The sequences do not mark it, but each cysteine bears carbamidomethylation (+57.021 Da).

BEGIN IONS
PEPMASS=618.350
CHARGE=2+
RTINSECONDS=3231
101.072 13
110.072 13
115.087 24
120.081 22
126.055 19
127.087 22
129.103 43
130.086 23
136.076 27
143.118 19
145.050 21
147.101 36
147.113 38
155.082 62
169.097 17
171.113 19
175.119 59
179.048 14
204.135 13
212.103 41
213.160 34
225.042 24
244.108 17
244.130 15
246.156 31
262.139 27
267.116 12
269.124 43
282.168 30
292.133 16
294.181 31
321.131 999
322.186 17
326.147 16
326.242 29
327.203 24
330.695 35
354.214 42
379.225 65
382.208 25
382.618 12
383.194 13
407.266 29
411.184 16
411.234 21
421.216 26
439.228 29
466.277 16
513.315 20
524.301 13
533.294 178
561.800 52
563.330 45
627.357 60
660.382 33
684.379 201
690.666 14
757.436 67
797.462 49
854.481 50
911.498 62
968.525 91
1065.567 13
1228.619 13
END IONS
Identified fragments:
* 143.118 = a2
* 171.113 = b2
* 175.119 = y1
* 212.103 = internal GPG
* 246.156 = y2
* 269.124 = internal GPGG
* 354.214 = a5
* 382.208 = b5
* 411.234 = a6
* 421.216 = b6-18
* 439.228 = b6
* 513.315 = y5
* 533.294 = y13^2
* 561.800 = y14^2
* 627.357 = y7
* 684.379 = y8
* 797.462 = y9
* 854.481 = y10
* 911.498 = y11
* 968.525 = y12
* 1065.567 = y13
Top candidate: LGPGGGLGGGPAVAR (almost certain)
Matched intensity: 35%
From protein: Uncharacterized protein (CHLRE_03g202001v5, A0A2K3DZM3)
Organism: Chlamydomonas reinhardtii
Measured neutral mass: 1234.685 Da
Order not shown by the fragments: P11-V13

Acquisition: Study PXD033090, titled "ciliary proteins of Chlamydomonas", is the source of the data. The sample was sourced from Chlamydomonas reinhardtii. Sample details: strain: 21gr (CC-1690, mt+); genotype: wild type; material: cilia. The protease used was trypsin. These are HCD spectra acquired on Q Exactive HF.